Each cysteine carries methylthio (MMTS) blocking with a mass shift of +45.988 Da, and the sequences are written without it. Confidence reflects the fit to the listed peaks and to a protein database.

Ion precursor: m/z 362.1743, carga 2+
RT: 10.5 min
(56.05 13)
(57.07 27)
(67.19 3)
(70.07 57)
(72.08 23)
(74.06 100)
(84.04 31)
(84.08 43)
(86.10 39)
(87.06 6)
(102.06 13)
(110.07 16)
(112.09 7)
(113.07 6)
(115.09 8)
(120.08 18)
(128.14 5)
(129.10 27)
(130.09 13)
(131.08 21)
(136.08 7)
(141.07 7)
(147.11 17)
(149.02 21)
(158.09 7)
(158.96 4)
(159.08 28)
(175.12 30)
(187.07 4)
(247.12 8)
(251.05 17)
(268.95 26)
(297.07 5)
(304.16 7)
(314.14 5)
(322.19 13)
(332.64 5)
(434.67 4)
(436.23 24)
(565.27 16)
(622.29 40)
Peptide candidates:
1. TGGGFQ(+0.98)R - very likely, 95%
PTMs: deamidation on Q6 | Chemical formula: C30H46N10O11 | Calculated monoisotopic mass: 722.3348 Da | Error: -1.0 ppm | Bonds covered: 4 of 6 | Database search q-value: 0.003 | Source protein: Nuclear pore complex protein Nup205 (NUP205, Q92621) | Organism: Homo sapiens | Measured neutral mass: 722.334 Da | Residues whose order the peaks leave open: G3-F5
Annotated peaks: 175.12 (y1) | 304.16 (y2) | 565.27 (y5) | 622.29 (y6) | 159.08 (b2) | 158.09 (y1-NH3) | 141.07 (b2-H2O) | 74.06 (a1) | 131.08 (a2) | 112.09 (imm. R-NH3) | 120.08 (imm. F)

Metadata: Source organism: Homo sapiens. Enzyme used for proteolysis: trypsin. Fragmentation: HCD; instrument: Q Exactive.